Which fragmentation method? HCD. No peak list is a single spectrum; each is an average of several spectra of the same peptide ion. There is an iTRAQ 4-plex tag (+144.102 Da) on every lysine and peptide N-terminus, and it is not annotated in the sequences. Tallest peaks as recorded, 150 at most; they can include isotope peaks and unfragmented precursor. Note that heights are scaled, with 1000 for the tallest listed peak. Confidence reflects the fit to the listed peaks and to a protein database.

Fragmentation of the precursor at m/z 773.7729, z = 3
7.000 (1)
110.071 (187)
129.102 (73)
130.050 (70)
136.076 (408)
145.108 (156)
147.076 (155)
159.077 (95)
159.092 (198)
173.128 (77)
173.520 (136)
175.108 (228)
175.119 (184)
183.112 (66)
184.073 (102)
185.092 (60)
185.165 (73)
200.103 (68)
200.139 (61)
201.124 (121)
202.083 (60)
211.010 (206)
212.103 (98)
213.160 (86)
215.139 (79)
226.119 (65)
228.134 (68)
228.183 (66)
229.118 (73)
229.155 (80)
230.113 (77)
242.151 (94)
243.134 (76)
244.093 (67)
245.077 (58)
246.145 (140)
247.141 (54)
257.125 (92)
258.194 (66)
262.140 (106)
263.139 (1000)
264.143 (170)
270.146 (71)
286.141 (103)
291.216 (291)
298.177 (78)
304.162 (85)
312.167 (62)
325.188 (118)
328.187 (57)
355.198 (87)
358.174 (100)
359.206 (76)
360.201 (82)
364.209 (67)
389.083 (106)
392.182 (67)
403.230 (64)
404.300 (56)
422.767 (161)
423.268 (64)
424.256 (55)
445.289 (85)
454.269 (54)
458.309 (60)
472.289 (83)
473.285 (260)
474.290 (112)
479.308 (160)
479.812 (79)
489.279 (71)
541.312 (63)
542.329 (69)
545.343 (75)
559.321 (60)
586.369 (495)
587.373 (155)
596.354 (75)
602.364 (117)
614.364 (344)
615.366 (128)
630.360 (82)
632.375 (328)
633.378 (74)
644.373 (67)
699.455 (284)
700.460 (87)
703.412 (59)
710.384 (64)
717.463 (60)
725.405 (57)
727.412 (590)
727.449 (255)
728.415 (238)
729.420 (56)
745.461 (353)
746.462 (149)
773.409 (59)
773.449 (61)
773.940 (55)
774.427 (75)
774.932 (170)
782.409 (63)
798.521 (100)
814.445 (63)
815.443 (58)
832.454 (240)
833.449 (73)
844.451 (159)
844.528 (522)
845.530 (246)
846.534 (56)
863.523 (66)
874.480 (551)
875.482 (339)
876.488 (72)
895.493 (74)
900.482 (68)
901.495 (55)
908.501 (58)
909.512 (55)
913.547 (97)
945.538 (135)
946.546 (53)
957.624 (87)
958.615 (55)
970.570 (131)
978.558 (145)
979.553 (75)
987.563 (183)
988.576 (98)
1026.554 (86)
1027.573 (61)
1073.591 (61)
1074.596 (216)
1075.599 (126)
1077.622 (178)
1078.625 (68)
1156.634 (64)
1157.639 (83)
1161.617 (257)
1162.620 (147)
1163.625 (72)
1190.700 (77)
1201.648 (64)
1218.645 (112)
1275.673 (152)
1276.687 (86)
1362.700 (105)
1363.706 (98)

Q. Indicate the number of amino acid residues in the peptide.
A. Residue count: 21.

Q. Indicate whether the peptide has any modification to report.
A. Nope.

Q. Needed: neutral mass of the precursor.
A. 2318.297 Da, calculated as (m/z − 1.00728) × 3.

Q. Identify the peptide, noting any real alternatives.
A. ILSSSIVLSGGSSLFPNLVER (very strong)

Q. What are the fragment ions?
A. y1 (175.119), y2 (304.162), y3 (403.230), y5 (630.360), y6 (727.412), y6²⁺ (364.209), y7 (874.480), y8 (987.563), y9 (1074.596), y10 (1161.617), y11 (1218.645), y12 (1275.673), y13 (1362.700), b1 (258.194), b3 (458.309), b4 (545.343), b5 (632.375), b6 (745.461), b7 (844.528), y6-NH3 (710.384), b5-H2O (614.364), b6-H2O (727.449), a6 (717.463), internal SGG-H2O (184.073), internal SGG (202.083), internal PNL (325.188), internal PNLV (424.256), tag ion (145.108), b5-H2O 13C (615.366), b5 13C (633.378), y6 13C (728.415), y6 13C2 (729.420), b6 13C (746.462), b7 13C (845.530), b7 13C2 (846.534), y7 13C (875.482), y7 13C2 (876.488), y8 13C (988.576), y9 13C (1075.599), y10 13C (1162.620), y10 13C2 (1163.625), y12 13C (1276.687), y13 13C (1363.706)